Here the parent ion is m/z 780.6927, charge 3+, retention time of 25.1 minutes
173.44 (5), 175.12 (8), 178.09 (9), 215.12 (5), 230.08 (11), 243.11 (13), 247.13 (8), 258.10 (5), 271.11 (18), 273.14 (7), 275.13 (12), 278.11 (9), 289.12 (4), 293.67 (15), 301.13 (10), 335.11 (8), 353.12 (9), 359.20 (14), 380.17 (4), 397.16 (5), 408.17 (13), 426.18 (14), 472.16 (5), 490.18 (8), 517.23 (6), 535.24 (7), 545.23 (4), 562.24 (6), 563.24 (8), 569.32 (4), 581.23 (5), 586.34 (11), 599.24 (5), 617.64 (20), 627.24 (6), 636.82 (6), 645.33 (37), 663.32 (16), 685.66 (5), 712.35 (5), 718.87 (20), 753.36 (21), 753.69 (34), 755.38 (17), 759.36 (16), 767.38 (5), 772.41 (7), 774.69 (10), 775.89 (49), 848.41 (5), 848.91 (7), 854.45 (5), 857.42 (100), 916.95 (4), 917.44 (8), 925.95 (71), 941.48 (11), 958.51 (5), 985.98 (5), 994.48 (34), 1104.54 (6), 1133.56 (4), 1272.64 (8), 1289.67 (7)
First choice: [+42.0106]-YM[+15.9949]HHYNFPAYSVGEARPSR
Match confidence: good
Mods: acetylation on the N-terminus and oxidation on M2
Molecular formula: C105H146N30O30S
Precursor error: +0.9 ppm
Explained intensity: 79%
From protein: Polyribonucleotide nucleotidyltransferase (pnp, Q18BI4)
Neutral mass: 2339.056 Da
Residues the ladder does not order: Y1-M2, P8-Y10, S11-V12, G13-E14, A15-R16, P17-S18
Ion assignments: {"857.42": "y15^2", "925.95": "y16^2", "775.89": "y14^2", "645.33": "y12^2", "994.48": "y17^2", "617.64": "y16^3", "718.87": "y13^2", "755.38": "y7-NH3", "759.36": "p-CH4SO^3", "663.32": "y17^3", "293.67": "y5^2", "359.20": "y3", "426.18": "b3-CH4SO", "275.13": "internal-HH", "586.34": "y5", "941.48": "y9-NH3", "774.69": "p-H2O^3", "301.13": "internal-HY", "178.09": "a1", "278.11": "internal-YN", "353.12": "b2", "917.44": "y16-NH3^2", "175.12": "y1", "335.11": "b2-H2O", "490.18": "b3", "1272.64": "y12-NH3", "563.24": "b4-CH4SO", "247.13": "internal-HH-CO", "1289.67": "y12", "273.14": "internal-HY-CO", "772.41": "y7", "848.91": "y15-NH3^2", "627.24": "b4", "562.24": "internal-HYNF", "1104.54": "y10-NH3", "636.82": "y12-NH3^2", "767.38": "y14-NH3^2", "854.45": "y8-NH3", "985.98": "y17-NH3^2", "958.51": "y9", "472.16": "b3-H2O", "599.24": "a4", "848.41": "y15-H2O^2", "569.32": "y5-NH3", "916.95": "y16-H2O^2", "289.12": "b2-CH4SO"}

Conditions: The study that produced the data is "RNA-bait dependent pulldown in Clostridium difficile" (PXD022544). Sample from Clostridioides difficile 630. Recorded for this sample: strain: 630; material: cell lysate; extract: RNA-bait pull-down eluate (streptavidin beads). Protease used: trypsin. Instrument and fragmentation method: Orbitrap Fusion, HCD.